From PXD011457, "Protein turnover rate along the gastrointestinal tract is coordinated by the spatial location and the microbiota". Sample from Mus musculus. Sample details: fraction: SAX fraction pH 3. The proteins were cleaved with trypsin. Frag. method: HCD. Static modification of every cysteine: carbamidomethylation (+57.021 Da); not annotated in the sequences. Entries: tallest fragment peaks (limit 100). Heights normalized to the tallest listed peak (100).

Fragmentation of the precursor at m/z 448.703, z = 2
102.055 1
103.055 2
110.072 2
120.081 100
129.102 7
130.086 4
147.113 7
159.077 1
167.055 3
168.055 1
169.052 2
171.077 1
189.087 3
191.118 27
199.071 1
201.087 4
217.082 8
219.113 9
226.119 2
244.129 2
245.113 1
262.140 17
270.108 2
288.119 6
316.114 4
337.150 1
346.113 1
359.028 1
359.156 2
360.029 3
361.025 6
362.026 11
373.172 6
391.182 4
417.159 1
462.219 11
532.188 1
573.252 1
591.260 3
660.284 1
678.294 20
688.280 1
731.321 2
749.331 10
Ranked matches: {"FASEAEDK": "very high"}
Formula: C38H57N9O16
Matched intensity: 87%
Precursor neutral mass: 895.391 Da
Peak annotations:
  102.055 immonium E
  120.081 immonium F
  129.102 y1-18
  130.086 y1-17
  147.113 y1
  159.077 internal AS
  189.087 internal SE-28
  191.118 a2
  199.071 internal SE-18
  201.087 internal EA
  217.082 internal SE
  219.113 b2
  244.129 y2-18
  245.113 y2-17
  262.140 y2
  270.108 internal ASE-18
  288.119 internal ASE
  316.114 internal AED
  359.156 internal ASEA
  373.172 y3-18
  391.182 y3
  417.159 internal SEAE
  462.219 y4
  573.252 y5-18
  591.260 y5
  660.284 y6-18
  678.294 y6
  731.321 y7-18
  749.331 y7